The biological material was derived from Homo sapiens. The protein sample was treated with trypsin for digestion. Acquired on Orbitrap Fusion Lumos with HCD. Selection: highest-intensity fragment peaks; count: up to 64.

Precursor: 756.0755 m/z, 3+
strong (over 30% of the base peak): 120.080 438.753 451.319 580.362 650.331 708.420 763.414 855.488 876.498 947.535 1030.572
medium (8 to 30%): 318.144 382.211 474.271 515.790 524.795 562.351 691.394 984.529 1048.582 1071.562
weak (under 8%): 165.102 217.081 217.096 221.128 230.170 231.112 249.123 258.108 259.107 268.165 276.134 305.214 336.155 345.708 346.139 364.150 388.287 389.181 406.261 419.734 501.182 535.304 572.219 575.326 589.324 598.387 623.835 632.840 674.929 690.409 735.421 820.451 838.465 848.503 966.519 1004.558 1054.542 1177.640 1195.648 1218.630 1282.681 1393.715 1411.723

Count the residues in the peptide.
It contains 14 residues.

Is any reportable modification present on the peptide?
Yes, this peptide carries a TMTpro tag on the N-terminus and a TMTpro tag on K14.

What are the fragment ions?
451.319 y1 +K(+304.21) | 580.362 y2 +E | 708.420 y3 +Q | 855.488 y4 +F | 984.529 y5 +E | 1071.562 y6 +S | 1218.630 y7 +F | 406.261 b1 +(+304.21)-T | 535.304 b2 +E | 650.331 b3 +D | 763.414 b4 +L | 876.498 b5 +L | 947.535 b6 +A | 1048.582 b7 +T | 1195.648 b8 +F | 1282.681 b9 +S | 1411.723 b10 +E | 562.351 y2-H2O | 690.409 y3-H2O | 691.394 y3-NH3 | 345.708 y3-H2O 2+ | 838.465 y4-NH3 | 419.734 y4-NH3 2+ | 966.519 y5-H2O | 1054.542 y6-NH3 | 1030.572 b7-H2O | 1177.640 b8-H2O | 1393.715 b10-H2O | 735.421 a4 | 848.503 a5 | 217.081 internal SE | 221.128 internal TF-CO | 231.112 internal TF-H2O | 249.123 internal TF | 258.108 internal QE | 276.134 internal FQ | 318.144 internal TFS-H2O | 336.155 internal TFS | 346.139 internal FSE-H2O | 364.150 internal FSE | 120.080 Imm-F | 305.214 intact tag

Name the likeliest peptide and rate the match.
(+304.21)-TEDLLATFSEFQEK(+304.21) (very high, 99%)